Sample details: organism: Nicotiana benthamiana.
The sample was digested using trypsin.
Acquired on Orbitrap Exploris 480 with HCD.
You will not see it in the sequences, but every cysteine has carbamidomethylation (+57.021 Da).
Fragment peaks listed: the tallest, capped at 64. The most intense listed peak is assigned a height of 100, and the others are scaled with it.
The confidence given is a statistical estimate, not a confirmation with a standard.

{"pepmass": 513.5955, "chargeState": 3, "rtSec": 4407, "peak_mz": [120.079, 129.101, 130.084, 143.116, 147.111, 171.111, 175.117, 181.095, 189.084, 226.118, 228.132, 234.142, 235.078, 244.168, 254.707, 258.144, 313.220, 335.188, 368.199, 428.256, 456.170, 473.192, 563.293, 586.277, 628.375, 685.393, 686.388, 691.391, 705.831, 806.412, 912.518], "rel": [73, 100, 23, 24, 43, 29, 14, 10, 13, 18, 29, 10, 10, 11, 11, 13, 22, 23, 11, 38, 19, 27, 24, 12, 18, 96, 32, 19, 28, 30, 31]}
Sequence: KGGDDLFDKLDTSK (prob. 0.99)
Elemental formula: C66H107N17O25 | Theoretical neutral mass: 1537.7624 Da | Precursor mass error: +1.5 ppm | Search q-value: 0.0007 | Measured neutral mass: 1537.765 Da | Residues whose order the peaks leave open: G2-D5, L10-D11
Assigned peaks:
Imm-F 120.079
y1-H2O 129.101
y1-NH3 130.084
y1 147.111
internal TS 189.084
b3-NH3 226.118
y2 234.142
y3 335.188
b5-NH3 456.170
b5 473.192
y5 563.293
b6 586.277
y6 691.391
y13++ 705.831
y7 806.412